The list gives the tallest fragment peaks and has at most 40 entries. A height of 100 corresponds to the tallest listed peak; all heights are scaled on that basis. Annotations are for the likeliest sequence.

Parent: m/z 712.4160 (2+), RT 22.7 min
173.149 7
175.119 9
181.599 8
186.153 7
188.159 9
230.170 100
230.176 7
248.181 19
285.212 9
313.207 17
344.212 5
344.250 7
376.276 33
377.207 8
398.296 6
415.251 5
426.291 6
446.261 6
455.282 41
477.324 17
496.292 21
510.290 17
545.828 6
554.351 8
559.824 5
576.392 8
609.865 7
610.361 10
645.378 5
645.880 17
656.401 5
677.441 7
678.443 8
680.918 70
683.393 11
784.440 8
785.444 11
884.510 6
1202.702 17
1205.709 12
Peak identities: 376.276 y1, 477.324 y2, 576.392 y3, 677.441 y4, 377.207 b1, 426.291 b2-CH4SO, 554.351 b3-CH4SO, 683.393 b4-CH4SO, 784.440 b5-CH4SO, 230.170 intact tag
Peptide call: (tmt)-M(ox)LQETVTK(tmt) (highly likely)
Modifications: a TMT 6/10/11-plex tag on the N-terminus, oxidation on M1 and a TMT 6/10/11-plex tag on K8
Molecular formula: C56[13C]8H112N12[15N]2O19S
Monoisotopic mass: 1422.8158 Da
Precursor error: +1.2 ppm
Matched intensity: 35%
Backbone bonds with an ion: 5 of 7
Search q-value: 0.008
Taxon: Rattus norvegicus
Precursor neutral mass: 1422.817 Da

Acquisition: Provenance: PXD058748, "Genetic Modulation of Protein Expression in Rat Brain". The sample was prepared from Rattus norvegicus. The sample: material: whole brain. The protease used was trypsin. The mass spectrometer used was Orbitrap Fusion, with HCD as the fragmentation method.